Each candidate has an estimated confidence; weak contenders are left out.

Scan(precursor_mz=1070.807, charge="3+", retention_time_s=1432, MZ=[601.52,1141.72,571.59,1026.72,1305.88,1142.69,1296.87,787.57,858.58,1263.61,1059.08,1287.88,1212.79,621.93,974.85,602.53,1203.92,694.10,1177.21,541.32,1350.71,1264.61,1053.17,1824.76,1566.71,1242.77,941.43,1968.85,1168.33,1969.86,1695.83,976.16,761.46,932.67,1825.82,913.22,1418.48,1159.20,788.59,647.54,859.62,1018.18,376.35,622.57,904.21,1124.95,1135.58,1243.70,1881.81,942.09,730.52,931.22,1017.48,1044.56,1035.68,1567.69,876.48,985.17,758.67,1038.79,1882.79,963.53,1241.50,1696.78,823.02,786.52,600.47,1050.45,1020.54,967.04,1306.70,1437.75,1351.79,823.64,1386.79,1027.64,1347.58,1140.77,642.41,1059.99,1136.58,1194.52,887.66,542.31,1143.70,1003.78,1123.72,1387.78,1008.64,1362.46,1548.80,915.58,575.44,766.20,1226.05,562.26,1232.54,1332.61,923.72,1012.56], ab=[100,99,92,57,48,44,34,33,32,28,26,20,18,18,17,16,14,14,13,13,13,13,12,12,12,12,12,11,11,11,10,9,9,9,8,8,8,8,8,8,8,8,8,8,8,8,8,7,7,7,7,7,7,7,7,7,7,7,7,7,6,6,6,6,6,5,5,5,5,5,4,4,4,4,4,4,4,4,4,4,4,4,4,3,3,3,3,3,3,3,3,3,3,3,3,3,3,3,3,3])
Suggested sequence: [TMT6plex]-EESGEDSGDGASSEEEGSTPGEAGEPQK[TMT6plex], near certain
PTMs: a TMT 6/10/11-plex tag on the N-terminus and a TMT 6/10/11-plex tag on K28 | Chemical formula: C122[13C]8H202N32[15N]2O60 | Theoretical neutral mass: 3209.4010 Da | Intensity explained: 81% | Bond coverage: 21 of 27 | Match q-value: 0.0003 | Protein match: Isoform 2 of Sarcalumenin (Srl, Q7TQ48-1) | Protein's organism: Mus musculus | Neutral mass: 3209.399 Da
Peak identities: y1 +K[TMT6plex] (376.35), y3 +PQ (601.52), y4 +E (730.52), y5 +G (787.57), y6 +A (858.58), y8 +GE (1044.56), y9 +P (1141.72), y9++ (571.59), y10 +T (1242.77), y10++ (621.93), y12 +GS (1386.79), y12++ (694.10), y13++ +E (758.67), y14++ +E (823.02), y15++ +E (887.66), y16++ +S (931.22), y17++ +S (974.85), y19++ +GA (1038.79), b3 +[TMT6plex]-EES (575.44), b5 +GE (761.46), b6 +D (876.48), b7 +S (963.53), b8 +G (1020.54), b9 +D (1135.58), b11 +GA (1263.61), b12 +S (1350.71), b13 +S (1437.75), b14 +E (1566.71), b15 +E (1695.83), b16 +E (1824.76), b16++ (913.22), b17 +G (1881.81), b17++ (941.43), b18 +S (1968.85), b18++ (985.17), b19++ +T (1035.68), b22++ +PGE (1177.21), b23++ +A (1212.79), b25++ +GE (1305.88), y9-H2O (1123.72), y22-H2O++ (1159.20), b12-H2O (1332.61), b14-H2O (1548.80), b17-H2O++ (932.67), b18-H2O++ (976.16), b19-H2O++ (1026.72), b25-H2O++ (1296.87), y22++ or b22-H2O++ (1168.33), b27++ or y27-NH3++ (1418.48), y3 iso1 (602.53), y5 iso1 (788.59), y6 iso1 (859.62), b9 iso1 (1136.58), y9 iso1 (1142.69), y10 iso1 (1243.70), b11 iso1 (1264.61), b12 iso1 (1351.79), y12 iso1 (1387.78), b14 iso1 (1567.69), b15 iso1 (1696.78), b16 iso1 (1825.82), b17 iso1 (1882.79), b18 iso1 (1969.86)

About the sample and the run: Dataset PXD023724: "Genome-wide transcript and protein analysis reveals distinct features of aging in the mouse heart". The sample originates from Mus musculus. Cross-sectional aging study of hearts from genetically diverse Diversity Outbred mice at 6, 12 and 18 months of age, combining transcriptome and TMT proteome data to find age-related changes and genetic loci modulating them. Ten mice of mixed age and sex were labelled per TMT 10-plex batch, and each batch was fractionated. Conditions of this sample: strain: Diversity Outbred; material: heart; mixed in run: 10 mice of ages 6, 12 and 18 months, both sexes. The digest was prepared with trypsin. Fragmentation by CID; spectra measured on Orbitrap Fusion. Expect fragment mass errors of up to 0.5 m/z.